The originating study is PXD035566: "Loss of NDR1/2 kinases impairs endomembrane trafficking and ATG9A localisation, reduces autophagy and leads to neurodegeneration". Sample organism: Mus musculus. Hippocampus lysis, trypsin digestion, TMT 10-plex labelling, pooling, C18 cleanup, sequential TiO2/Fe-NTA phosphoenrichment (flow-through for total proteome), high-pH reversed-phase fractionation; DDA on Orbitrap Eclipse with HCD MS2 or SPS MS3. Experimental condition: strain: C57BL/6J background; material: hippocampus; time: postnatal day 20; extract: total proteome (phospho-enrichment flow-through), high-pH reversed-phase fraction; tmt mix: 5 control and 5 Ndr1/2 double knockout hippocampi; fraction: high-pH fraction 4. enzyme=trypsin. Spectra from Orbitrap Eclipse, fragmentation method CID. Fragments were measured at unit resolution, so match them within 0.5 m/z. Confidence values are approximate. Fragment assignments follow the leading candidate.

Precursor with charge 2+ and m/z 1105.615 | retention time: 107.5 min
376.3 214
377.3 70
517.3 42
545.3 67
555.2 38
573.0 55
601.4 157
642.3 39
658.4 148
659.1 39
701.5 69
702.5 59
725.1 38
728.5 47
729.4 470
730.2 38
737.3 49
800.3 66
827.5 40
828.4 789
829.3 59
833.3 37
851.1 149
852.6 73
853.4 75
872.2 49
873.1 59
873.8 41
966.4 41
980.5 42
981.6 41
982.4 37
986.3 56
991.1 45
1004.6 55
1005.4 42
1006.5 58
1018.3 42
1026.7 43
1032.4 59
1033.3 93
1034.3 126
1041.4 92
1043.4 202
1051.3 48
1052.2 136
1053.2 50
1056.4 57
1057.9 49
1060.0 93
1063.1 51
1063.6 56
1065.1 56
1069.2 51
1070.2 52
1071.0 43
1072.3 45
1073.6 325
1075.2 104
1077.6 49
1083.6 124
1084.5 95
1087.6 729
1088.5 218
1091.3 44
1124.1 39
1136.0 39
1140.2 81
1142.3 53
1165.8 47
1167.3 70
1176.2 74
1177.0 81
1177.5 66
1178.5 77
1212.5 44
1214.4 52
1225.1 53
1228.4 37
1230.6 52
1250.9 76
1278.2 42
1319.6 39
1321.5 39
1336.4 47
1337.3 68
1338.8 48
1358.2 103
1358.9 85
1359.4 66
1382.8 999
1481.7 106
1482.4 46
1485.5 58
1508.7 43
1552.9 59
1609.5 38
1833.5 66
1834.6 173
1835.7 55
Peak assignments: 376.3 y1 +K[TMT6plex]; 601.4 y3 +PQ; 1043.4 y7; 1382.8 y11; 1481.7 y12 +V; 1552.9 y13 +A; 545.3 b3 +[TMT6plex]-DEA; 658.4 b4 +L; 729.4 b5 +A; 828.4 b6 +V; 1508.7 b13; 517.3 a3; 701.5 a5; 800.3 a6; 377.3 y1 iso1; 829.3 b6 iso1
Hits: {"[TMT6plex]-DEALAVPAGNPLMTPQK[TMT6plex]": "very strong"}
Elemental formula: C92[13C]8H166N22[15N]2O29S; Calculated monoisotopic mass: 2209.2182 Da; Explained intensity: 37%; Bonds covered: 8 of 16; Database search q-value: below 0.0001; Protein's organism: Mus musculus; Precursor neutral mass: 2209.215 Da; Order not shown by the fragments: D1-A3, P7-N10, P11-M13, P15-Q16